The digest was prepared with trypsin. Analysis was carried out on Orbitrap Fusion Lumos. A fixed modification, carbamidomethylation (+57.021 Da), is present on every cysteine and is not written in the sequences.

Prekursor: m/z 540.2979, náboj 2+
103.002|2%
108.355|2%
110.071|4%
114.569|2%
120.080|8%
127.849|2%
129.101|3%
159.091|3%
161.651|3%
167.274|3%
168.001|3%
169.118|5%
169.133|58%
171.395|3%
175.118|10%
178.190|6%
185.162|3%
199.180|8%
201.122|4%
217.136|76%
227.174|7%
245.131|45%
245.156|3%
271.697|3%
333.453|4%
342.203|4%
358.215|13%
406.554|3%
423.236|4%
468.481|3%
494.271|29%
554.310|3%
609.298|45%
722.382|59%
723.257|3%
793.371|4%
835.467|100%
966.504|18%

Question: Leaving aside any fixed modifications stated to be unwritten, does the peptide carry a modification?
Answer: No, nothing to report.

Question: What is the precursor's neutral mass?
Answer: Multiplying (m/z − 1.00728) by 2 gives a neutral mass of 1078.581 Da.

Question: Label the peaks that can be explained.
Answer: 120.080 [immonium F], 175.118 [y(1)], 199.180 [internal-LL-28], 217.136 [a(2)], 227.174 [internal-LL], 245.131 [b(2)], 342.203 [internal-LLD], 358.215 [b(3)], 423.236 [y(3)], 494.271 [y(4)], 609.298 [y(5)], 722.382 [y(6)], 835.467 [y(7)], 966.504 [y(8)]

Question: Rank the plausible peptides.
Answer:
1. LMLLDATFR, 99%

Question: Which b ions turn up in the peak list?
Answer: b2 and b3.